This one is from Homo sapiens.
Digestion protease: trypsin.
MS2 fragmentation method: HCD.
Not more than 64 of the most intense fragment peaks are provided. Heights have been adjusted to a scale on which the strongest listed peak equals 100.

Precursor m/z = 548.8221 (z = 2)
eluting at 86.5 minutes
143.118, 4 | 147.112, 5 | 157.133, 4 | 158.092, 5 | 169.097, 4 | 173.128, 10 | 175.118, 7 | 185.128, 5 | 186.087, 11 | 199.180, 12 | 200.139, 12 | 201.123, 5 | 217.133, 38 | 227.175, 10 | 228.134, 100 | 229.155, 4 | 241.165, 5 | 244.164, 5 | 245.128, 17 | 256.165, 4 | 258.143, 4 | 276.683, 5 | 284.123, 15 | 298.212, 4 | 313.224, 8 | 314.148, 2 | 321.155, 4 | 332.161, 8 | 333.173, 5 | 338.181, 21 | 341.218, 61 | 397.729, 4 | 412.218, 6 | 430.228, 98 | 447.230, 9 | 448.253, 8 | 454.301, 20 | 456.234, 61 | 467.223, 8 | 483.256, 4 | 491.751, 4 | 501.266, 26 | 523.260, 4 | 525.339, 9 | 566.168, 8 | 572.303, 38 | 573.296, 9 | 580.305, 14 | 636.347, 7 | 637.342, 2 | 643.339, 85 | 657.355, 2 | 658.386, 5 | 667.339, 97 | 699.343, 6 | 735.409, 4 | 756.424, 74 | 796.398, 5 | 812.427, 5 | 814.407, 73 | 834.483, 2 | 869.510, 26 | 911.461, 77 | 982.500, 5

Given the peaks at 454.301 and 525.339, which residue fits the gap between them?
Gap 71.038: alanine (A), residue mass 71.037.

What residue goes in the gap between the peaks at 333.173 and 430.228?
Observed difference: 97.055. Matching residue: proline (P). Residue mass: 97.053.

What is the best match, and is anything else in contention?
{"[Carbamyl]-AIILAAAPGEK": "confident"}

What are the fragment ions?
147.112 y1
333.173 y3
430.228 y4
501.266 y5
572.303 y6
643.339 y7
756.424 y8
869.510 y9
228.134 b2
341.218 b3
454.301 b4
525.339 b5
258.143 y2-H2O
412.218 y4-H2O
483.256 y5-H2O
200.139 a2
313.224 a3
157.133 internal-LA-CO
169.097 internal-AP
185.128 internal-LA
199.180 internal-II-CO
227.175 internal-II
256.165 internal-LAA
284.123 internal-PGE
298.212 internal-ILA

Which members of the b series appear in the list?
b2, b3, b4 and b5.